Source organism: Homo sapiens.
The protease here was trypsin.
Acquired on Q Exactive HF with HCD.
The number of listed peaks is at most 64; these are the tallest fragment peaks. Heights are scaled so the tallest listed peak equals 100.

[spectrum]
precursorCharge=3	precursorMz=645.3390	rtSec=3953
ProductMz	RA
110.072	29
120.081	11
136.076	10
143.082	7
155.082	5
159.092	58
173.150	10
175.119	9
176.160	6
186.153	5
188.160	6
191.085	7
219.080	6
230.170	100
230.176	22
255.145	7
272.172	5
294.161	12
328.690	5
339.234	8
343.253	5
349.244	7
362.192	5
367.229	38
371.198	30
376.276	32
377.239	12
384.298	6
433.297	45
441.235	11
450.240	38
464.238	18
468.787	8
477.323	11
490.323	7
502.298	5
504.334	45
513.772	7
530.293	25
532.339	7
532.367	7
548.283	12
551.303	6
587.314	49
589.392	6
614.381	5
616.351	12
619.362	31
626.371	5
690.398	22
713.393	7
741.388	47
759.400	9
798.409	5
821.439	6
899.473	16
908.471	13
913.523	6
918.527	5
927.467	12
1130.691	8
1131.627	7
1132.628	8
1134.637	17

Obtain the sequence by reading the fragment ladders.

The precursor m/z of 645.3390 at charge 3+ translates to a neutral mass of 1932.995 Da.

y series from the C-terminal end, starting value H2O + H+ (19.018):
y1 376.276: +357.258 = K(+229.16)
y2 433.297: +57.021 = G
y3 504.334: +71.037 = A
y4 619.362: +115.028 = maybe D
y5 690.398: +71.036 = A
y6 821.439: +131.041 = M
y7 908.471: +87.032 = S
From: last y ion; to: whole peptide (MH+); difference: 1025.53 = residues left unassigned

b ladder, read from the N-terminal end, beginning with a proton (1.007):
b1 367.229: +366.222 = H with the terminal +229.16
b2 530.293: +163.064 = Y
b3 587.314: +57.021 = G
b5 741.388: +154.074 = possibly G + P (order not shown)
b6 927.467: +186.079 = W

Joining the ladders at b 927.467 and y 908.471: 99.07 = V

Putting the steps together: (+229.16)-HYG[gap 154.074]WVSMA[gap 115.028]AGK(+229.16). This is not a full sequence.

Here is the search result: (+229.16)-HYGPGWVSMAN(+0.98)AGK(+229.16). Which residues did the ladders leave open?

Gap 154.074 -> PG (154.074)
Gap 115.028 -> N(+0.98) (115.027)
Total: 1932.992 Da calculated, 1932.995 Da from the precursor.

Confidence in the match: 0.99
Assignments: imm(H) 110.072; imm(Y) 136.076; int(GP) 155.082; imm(W) 159.092; int(SM-CO) 191.085; int(SM) 219.080; intact tag 230.170; b3++ 294.161; a1 339.234; b5-H2O++ 362.192; b1 367.229; b5++ 371.198; y1 376.276; y2 433.297; b6++ 464.238; a2 502.298; y3 504.334; b7++ 513.772; b2 530.293; b8-H2O++ 548.283; b3 587.314; y4 619.362; y5 690.398; a5 713.393; b5 741.388; y6 821.439; a6 899.473; y7 908.471; b6 927.467